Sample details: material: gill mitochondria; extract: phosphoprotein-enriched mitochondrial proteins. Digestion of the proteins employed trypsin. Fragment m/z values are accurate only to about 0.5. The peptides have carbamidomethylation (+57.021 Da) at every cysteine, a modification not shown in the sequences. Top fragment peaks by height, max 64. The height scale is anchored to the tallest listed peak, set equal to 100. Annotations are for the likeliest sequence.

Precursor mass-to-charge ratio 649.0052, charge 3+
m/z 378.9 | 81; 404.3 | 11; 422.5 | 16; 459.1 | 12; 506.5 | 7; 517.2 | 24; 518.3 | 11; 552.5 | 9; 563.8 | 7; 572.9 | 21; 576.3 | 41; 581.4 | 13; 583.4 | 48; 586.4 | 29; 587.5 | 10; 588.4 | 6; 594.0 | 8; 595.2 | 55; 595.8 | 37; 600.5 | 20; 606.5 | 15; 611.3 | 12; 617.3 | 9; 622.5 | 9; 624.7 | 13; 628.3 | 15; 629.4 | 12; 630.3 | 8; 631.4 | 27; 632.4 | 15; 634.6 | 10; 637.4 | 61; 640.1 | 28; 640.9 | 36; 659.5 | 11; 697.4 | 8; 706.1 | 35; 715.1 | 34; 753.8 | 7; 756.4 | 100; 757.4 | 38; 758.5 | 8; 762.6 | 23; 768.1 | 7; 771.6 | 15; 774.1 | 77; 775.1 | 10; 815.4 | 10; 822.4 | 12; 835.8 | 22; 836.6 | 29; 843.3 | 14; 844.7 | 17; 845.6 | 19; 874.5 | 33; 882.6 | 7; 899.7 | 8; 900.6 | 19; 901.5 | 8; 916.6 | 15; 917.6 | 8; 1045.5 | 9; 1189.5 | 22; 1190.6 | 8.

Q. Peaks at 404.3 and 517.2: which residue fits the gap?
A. Observed difference: 112.9. Matching residue: leucine or isoleucine (L/I). Residue mass: 113.1.

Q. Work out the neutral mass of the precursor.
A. 1943.994 Da, from (m/z − 1.00728) × 3.

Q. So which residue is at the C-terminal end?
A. Lysine [K].

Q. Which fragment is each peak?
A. y7 = 659.5 | y8 = 756.4 | y8++ = 378.9 | y12++ = 572.9 | y13++ = 622.5 | y15++ = 715.1 | y16++ = 771.6 | y18+++ = 606.5 | b4 = 404.3 | b5 = 517.2 | b9 = 916.6 | b10 = 1045.5 | b12 = 1189.5 | b12++ = 595.2 | y11-H2O++ = 506.5 | b12-H2O++ = 586.4 | b9++ or y5 = 459.1 | y9 or b18++ = 843.3 | b5 M+1 = 518.3 | y8 M+1 = 757.4 | b9 M+1 = 917.6 | b12 M+1 = 1190.6

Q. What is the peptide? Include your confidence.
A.
1) AGQFIGKVDEGSPAEAAGLK [99%]